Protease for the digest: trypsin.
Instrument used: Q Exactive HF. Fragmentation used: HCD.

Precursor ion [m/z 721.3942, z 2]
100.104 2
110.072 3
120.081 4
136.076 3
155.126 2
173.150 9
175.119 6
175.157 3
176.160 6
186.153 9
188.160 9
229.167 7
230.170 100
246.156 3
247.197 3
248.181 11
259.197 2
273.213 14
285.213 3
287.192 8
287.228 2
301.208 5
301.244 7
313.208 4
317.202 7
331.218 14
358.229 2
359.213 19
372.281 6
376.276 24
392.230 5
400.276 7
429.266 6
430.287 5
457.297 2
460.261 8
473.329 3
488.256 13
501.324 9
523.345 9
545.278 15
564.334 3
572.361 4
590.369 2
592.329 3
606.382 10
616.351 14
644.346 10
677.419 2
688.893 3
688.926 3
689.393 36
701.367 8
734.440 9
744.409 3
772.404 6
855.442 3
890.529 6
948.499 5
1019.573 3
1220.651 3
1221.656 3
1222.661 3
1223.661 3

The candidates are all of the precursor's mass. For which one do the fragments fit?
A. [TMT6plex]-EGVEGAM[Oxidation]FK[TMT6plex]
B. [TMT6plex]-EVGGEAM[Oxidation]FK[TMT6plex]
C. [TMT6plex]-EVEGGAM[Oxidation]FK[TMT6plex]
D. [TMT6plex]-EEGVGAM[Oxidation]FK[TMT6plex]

D, which is [TMT6plex]-EEGVGAM[Oxidation]FK[TMT6plex].

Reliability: 99%
Fragment annotation:
376.276  y_1+
523.345  y_2+
359.213  b_1+
488.256  b_2+
545.278  b_3+
644.346  b_4+
701.367  b_5+
772.404  b_6+
606.382  y_3-CH4SO+
677.419  y_4-CH4SO+
734.440  y_5-CH4SO+
890.529  y_7-CH4SO+
1019.573  y_8-CH4SO+
855.442  b_7-CH4SO+
331.218  a_1+
460.261  a_2+
616.351  a_4+
744.409  a_6+
689.393  precursor-CH4SO++
120.081  immonium F
230.170  cleaved tag